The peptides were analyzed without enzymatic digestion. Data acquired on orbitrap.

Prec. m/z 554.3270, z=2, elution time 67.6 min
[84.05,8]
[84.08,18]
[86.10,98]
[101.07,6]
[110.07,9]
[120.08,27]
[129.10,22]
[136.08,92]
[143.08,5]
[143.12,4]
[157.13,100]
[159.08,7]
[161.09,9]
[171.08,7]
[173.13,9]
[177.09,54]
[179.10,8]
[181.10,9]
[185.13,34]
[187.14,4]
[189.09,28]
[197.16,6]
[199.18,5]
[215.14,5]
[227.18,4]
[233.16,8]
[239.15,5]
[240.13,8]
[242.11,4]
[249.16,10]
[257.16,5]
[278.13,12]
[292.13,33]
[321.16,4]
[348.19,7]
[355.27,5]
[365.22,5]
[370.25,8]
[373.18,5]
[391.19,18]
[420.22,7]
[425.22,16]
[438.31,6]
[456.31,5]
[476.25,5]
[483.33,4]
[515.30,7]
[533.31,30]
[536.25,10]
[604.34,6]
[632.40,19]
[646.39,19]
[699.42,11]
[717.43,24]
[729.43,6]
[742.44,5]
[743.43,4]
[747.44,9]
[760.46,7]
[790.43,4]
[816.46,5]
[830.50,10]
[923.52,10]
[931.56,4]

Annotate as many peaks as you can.
177.09 (y2), 278.13 (y3), 632.40 (y6), 760.46 (y7), 923.52 (y8), 185.13 (b2), 348.19 (b3), 476.25 (b4), 604.34 (b5), 717.43 (b6), 830.50 (b7), 931.56 (b8), 159.08 (y2-H2O), 742.44 (y7-H2O), 743.43 (y7-NH3), 699.42 (b6-H2O), 157.13 (a2), 161.09 (int TS-CO), 171.08 (int TS-H2O), 187.14 (int IT-CO), 189.09 (int TS), 199.18 (int LI-CO), 215.14 (int IT), 227.18 (int LI), 257.16 (int QK), 292.13 (int YQ), 355.27 (int KLI), 370.25 (int QKL), 420.22 (int YQK), 456.31 (int KLIT), 483.33 (int QKLI), 533.31 (int LYQK), 84.05 (imm(Q-NH3)), 84.08 (imm(K-NH3)), 86.10 (imm(L/I)), 101.07 (imm(Q)), 136.08 (imm(Y))

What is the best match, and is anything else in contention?
ALYQKLITSA
Confidence: 0.99

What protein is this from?
E3 ubiquitin-protein ligase UBR4 (UBR4, Q5T4S7), residues 4185 to 4194.

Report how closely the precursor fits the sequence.
Theory gives m/z 554.3241; the error is then +5.3 ppm.

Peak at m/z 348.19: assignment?
mz=348.19; ion=b3; description=the first 3 residues (ALY), charge 1+

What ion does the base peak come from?
m/z 157.13 = a2; the first 2 residues (AL), charge 1+, minus CO.